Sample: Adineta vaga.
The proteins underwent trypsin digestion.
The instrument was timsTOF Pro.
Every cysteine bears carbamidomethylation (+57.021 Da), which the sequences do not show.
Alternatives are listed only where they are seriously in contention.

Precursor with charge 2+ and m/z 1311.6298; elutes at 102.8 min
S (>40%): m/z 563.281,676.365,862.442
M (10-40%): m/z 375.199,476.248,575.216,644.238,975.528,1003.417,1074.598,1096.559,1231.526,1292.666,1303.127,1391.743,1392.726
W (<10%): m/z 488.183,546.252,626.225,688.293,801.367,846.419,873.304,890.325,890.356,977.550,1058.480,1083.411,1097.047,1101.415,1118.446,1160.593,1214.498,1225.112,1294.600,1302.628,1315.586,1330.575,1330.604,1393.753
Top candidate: [+42.0106]-MEQGSSNNLEVVSMVIWLSTGNGK - confident
PTMs: acetylation on the N-terminus
Theoretical neutral mass: 2621.2465 Da
Precursor error: -0.6 ppm
Explained intensity: 85%
From protein: Uncharacterized protein (IZO911_LOCUS11770, A0A813YZ45)
Protein positions: 1-24
Stretches of unproven order: S6-N8, E10-V11, S13-M14, G21-K24
Peak labels: y4 = 375.199, y5 = 476.248, b4 = 488.183, y6-NH3 = 546.252, y6 = 563.281, b5 = 575.216, b6-H2O = 644.238, y7 = 676.365, y8 = 862.442, b8-NH3 = 873.304, b8 = 890.325, y9 = 975.528, b9 = 1003.417, y10 = 1074.598, y21^2 = 1096.559, y22^2 = 1160.593, b11-NH3 = 1214.498, y23^2 = 1225.112, b11 = 1231.526, y12 = 1292.666, parent-H2O^2 = 1302.628, parent-NH3^2 = 1303.127, b12 = 1330.604, y13 = 1391.743